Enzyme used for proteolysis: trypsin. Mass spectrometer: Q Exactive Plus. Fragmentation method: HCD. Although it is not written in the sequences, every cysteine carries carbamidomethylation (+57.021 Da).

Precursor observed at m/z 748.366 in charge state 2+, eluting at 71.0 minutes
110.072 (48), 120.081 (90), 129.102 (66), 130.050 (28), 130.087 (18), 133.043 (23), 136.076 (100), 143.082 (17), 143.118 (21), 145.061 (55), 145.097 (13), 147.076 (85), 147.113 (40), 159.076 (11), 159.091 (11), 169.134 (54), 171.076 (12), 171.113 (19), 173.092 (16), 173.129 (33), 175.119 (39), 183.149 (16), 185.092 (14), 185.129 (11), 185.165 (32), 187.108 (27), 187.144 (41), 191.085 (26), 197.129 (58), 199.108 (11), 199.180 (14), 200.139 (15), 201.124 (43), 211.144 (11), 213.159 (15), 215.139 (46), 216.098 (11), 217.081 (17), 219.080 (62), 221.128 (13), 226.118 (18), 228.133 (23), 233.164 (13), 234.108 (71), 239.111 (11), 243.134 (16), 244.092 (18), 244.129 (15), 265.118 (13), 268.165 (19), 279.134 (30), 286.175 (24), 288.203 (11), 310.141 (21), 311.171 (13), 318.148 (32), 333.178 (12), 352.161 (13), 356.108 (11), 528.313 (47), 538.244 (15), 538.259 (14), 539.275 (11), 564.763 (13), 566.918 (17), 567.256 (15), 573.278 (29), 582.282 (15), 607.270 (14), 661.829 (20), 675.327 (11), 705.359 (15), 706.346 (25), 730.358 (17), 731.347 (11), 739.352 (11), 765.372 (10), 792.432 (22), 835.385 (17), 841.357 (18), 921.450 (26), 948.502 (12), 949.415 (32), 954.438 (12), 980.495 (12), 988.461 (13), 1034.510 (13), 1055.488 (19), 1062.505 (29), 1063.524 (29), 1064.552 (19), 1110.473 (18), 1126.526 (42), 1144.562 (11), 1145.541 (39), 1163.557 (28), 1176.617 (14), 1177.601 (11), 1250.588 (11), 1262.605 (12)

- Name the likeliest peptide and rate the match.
  KSEFDVENITVSGA
Certainty: almost certain

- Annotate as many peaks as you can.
  120.081 (immonium F), 147.076 (y2), 199.108 (b2-NH3), 216.098 (y3-H2O), 226.118 (int. VSG-H2O), 234.108 (y3), 244.129 (int. VSG), 333.178 (y4), 573.278 (b10-H2O++), 582.282 (b10++), 607.270 (b5), 675.327 (b12++), 706.346 (b6), 739.352 (p-H2O++), 835.385 (b7), 949.415 (b8), 1034.510 (a9), 1062.505 (b9), 1145.541 (b10-H2O), 1163.557 (b10), 1262.605 (b11)

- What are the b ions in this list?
  b5, b6, b7, b8, b9, b10, b11 and b12.